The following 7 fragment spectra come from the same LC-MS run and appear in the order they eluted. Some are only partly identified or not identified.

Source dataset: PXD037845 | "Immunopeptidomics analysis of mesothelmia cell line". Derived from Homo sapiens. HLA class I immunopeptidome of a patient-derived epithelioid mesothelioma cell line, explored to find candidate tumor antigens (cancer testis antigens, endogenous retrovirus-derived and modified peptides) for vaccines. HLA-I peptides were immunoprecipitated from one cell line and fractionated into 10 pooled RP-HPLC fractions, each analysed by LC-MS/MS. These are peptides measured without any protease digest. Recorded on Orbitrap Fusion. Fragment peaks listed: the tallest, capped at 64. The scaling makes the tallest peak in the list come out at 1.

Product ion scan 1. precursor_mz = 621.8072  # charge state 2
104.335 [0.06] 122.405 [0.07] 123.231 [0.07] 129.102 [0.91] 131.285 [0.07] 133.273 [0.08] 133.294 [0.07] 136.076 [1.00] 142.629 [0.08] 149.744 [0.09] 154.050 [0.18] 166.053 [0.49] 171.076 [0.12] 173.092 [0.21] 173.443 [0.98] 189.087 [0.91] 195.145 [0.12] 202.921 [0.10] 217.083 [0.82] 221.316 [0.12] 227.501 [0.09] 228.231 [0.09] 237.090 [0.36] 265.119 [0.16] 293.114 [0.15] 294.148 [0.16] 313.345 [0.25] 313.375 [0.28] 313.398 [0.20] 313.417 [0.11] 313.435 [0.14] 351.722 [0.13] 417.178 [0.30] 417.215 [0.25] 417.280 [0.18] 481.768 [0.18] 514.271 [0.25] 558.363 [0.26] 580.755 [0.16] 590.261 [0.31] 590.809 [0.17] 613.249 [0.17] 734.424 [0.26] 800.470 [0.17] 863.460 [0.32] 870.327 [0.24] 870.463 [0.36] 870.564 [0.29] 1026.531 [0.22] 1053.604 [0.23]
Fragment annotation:
  166.053 y1+
  237.090 y2+
  734.424 y6+
  863.460 y7+
  1026.531 y8+
  217.083 b2+
  173.092 y2-CH4SO+
  189.087 a2+
  136.076 imm. Y
Best match: SEYEKKLQAM(ox)
How sure: confident
Elemental formula: C53H87N13O19S
Matched intensity: 35%
Cleavages seen: 5 of 9
Protein match: Kinesin-like protein KIF21A (KIF21A, Q7Z4S6)
Residues: 719-728
Organism: Homo sapiens
Precursor neutral mass: 1241.600 Da

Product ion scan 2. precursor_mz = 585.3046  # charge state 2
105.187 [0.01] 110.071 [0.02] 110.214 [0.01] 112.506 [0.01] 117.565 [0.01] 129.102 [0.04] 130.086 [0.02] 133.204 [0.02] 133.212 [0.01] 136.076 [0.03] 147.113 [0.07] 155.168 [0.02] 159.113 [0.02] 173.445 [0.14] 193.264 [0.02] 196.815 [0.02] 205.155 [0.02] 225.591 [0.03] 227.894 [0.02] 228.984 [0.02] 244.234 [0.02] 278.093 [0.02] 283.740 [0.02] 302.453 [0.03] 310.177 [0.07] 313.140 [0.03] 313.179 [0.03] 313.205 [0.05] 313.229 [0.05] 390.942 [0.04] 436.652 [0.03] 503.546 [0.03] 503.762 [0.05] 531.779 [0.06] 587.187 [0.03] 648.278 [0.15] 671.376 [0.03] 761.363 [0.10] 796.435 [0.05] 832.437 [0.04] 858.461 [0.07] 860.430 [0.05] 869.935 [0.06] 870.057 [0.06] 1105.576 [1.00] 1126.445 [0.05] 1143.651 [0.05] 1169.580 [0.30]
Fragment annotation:
  147.113 y1+
  310.177 y2+
  648.278 b5+
  761.363 b6+
  860.430 b7+
  129.102 y1-H2O+
  130.086 y1-NH3+
  796.435 b7-CH4SO+
  832.437 a7+
  136.076 imm. Y
Best match: RTM(ox)QDIVYK
How sure: confident
Elemental formula: C50H84N14O16S
Matched intensity: 19%
Cleavages seen: 4 of 8
Protein match: Polycomb group RING finger protein 3 (PCGF3, Q3KNV8)
Residues: 72-80
Organism: Homo sapiens
Precursor neutral mass: 1168.595 Da

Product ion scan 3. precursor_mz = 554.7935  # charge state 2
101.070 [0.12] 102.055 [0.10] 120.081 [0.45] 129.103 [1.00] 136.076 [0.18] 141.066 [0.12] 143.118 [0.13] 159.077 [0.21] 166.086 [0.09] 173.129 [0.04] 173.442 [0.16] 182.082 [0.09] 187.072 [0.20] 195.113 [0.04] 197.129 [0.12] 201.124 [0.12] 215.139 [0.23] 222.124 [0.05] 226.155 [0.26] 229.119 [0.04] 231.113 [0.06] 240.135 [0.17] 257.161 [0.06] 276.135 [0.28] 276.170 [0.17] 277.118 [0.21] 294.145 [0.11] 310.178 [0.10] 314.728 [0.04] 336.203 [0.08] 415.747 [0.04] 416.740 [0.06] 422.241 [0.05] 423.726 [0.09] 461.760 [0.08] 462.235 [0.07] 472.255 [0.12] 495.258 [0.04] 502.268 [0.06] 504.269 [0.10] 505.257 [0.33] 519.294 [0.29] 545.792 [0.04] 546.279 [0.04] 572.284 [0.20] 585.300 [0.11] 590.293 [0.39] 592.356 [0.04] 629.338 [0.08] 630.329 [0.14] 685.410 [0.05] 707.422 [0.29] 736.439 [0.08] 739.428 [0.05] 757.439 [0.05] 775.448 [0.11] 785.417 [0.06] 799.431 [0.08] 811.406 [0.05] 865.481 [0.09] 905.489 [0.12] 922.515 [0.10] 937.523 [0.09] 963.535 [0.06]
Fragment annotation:
  166.086 y1+
  294.145 y2+
  422.241 y3+
  519.294 y4+
  775.448 y6+
  922.515 y7+
  461.760 y7++
  187.072 b2+
  462.235 b4+
  590.293 b5+
  472.255 b8++
  276.135 y2-H2O+
  277.118 y2-NH3+
  502.268 y4-NH3+
  630.329 y5-NH3+
  905.489 y7-NH3+
  572.284 b5-H2O+
  159.077 a2+
  545.792 parent-H2O++
  546.279 parent-NH3++
  101.070 imm. Q
  102.055 imm. E
  120.081 imm. F
Best match: GEFKQPKQF
How sure: confident
Elemental formula: C52H77N13O14
Matched intensity: 41%
Cleavages seen: 7 of 8
Protein match: Enhancer of polycomb homolog 2 (EPC2, Q52LR7)
Residues: 92-100
Organism: Homo sapiens
Precursor neutral mass: 1107.572 Da

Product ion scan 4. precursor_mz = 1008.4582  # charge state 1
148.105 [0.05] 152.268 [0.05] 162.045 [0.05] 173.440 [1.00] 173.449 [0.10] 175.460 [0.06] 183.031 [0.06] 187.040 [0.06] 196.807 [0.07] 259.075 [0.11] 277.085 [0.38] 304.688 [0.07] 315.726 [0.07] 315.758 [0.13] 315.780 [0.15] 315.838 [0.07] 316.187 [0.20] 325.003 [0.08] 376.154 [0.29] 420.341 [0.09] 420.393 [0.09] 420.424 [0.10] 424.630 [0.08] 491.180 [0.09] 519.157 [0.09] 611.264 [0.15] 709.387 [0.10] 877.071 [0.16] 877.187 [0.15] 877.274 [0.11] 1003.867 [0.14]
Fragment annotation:
  316.187 y3+
  277.085 b2+
  376.154 b3+
  491.180 b4+
Best match: M(ox)EVDTTPTV
How sure: confident
Elemental formula: C41H69N9O18S
Matched intensity: 22%
Cleavages seen: 4 of 8
Protein match: Methylosome subunit pICln (CLNS1A, P54105)
Residues: 218-226
Organism: Homo sapiens
Precursor neutral mass: 1007.451 Da

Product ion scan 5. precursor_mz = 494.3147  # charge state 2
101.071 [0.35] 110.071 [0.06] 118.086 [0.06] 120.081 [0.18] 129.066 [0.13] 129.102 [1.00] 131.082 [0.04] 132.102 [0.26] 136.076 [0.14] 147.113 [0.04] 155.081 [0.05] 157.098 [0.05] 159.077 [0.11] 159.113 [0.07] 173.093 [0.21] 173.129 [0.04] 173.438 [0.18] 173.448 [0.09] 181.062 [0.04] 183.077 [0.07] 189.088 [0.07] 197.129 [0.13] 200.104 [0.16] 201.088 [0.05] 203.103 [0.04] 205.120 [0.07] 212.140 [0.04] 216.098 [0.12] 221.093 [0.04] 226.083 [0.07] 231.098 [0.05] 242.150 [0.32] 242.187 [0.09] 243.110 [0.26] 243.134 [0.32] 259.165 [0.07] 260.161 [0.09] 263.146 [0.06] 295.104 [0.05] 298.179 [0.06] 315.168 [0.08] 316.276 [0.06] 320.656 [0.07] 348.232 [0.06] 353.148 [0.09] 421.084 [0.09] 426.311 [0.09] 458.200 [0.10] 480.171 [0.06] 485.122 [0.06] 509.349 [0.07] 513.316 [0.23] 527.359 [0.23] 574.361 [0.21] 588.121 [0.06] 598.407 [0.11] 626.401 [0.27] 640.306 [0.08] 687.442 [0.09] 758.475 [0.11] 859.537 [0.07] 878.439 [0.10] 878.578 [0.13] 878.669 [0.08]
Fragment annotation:
  118.086 y1+
  205.120 y2+
  574.361 y5+
  687.442 y6+
  758.475 y7+
  859.537 y8+
  315.168 y3-H2O+
  212.140 b2-H2O+
  101.071 imm. Q
Best match: KTAIKIQSV
How sure: probable
Elemental formula: C44H82N12O13
Matched intensity: 14%
Cleavages seen: 6 of 8
Protein match: Abnormal spindle-like microcephaly-associated protein (ASPM, Q8IZT6)
Residues: 2095-2103
Organism: Homo sapiens
Precursor neutral mass: 986.615 Da

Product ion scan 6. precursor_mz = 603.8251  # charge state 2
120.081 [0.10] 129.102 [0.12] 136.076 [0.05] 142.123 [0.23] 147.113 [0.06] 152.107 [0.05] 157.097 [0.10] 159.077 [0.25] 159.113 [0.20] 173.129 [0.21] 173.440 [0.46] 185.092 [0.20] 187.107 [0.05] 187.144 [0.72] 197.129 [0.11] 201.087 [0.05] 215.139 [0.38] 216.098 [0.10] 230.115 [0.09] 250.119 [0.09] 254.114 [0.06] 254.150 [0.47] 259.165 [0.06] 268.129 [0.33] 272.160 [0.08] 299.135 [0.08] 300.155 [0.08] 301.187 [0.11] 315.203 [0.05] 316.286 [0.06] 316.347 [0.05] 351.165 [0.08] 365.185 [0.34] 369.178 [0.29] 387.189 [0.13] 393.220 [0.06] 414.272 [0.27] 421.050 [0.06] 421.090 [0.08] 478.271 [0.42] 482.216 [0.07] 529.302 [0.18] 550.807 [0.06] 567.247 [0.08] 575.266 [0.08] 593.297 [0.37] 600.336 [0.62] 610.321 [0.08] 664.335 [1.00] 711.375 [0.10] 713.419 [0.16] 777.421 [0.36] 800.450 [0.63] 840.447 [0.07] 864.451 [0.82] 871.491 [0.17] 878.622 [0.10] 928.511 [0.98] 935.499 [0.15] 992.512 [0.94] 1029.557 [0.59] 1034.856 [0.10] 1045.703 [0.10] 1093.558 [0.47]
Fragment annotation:
  147.113 y1+
  365.185 y3+
  478.271 y4+
  593.297 y5+
  664.335 y6+
  777.421 y7+
  864.451 y8+
  992.512 y10+
  1093.558 y11+
  215.139 b2+
  272.160 b3+
  129.102 y1-H2O+
  301.187 y3-CH4SO+
  414.272 y4-CH4SO+
  529.302 y5-CH4SO+
  600.336 y6-CH4SO+
  713.419 y7-CH4SO+
  800.450 y8-CH4SO+
  871.491 y9-CH4SO+
  928.511 y10-CH4SO+
  1029.557 y11-CH4SO+
  197.129 b2-H2O+
  254.150 b3-H2O+
  711.375 b8-H2O+
  187.144 a2+
  159.077 internal TG
  216.098 internal GAS
  230.115 internal TGA
  300.155 internal LAD
  387.189 internal SLAD
Best match: ITGASLADIM(ox)AK
How sure: confident
Elemental formula: C51H91N13O18S
Matched intensity: 74%
Cleavages seen: 10 of 11
Protein match: Large ribosomal subunit protein eL24 (RPL24, P83731)
Residues: 82-93
Organism: Homo sapiens
Precursor neutral mass: 1205.636 Da

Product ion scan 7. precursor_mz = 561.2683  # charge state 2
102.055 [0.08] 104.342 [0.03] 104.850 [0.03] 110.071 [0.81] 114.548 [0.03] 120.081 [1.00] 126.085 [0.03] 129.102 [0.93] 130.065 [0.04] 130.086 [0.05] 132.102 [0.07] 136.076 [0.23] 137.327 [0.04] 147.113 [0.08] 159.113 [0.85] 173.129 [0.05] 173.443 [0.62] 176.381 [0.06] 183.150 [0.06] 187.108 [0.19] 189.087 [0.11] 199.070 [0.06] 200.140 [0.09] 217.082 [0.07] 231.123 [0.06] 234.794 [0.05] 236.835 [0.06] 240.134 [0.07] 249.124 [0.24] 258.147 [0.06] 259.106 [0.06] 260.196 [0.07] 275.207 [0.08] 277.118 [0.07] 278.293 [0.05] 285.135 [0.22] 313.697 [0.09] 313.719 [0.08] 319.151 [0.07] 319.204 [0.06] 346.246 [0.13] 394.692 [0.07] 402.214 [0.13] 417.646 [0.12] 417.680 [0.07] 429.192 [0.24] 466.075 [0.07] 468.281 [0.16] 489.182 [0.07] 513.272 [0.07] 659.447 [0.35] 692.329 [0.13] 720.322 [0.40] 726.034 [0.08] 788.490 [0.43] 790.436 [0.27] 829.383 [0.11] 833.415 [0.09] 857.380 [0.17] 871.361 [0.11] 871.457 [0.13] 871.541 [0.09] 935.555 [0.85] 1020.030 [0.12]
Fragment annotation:
  402.214 y3+
  258.147 b2+
  720.322 b6+
  857.380 b7+
  429.192 b7++
  240.134 b2-H2O+
  692.329 a6+
  829.383 a7+
  102.055 imm. E
  110.071 imm. H
  120.081 imm. F
Best match: KEEDAFHFV
How sure: likely
Precursor neutral mass: 1120.522 Da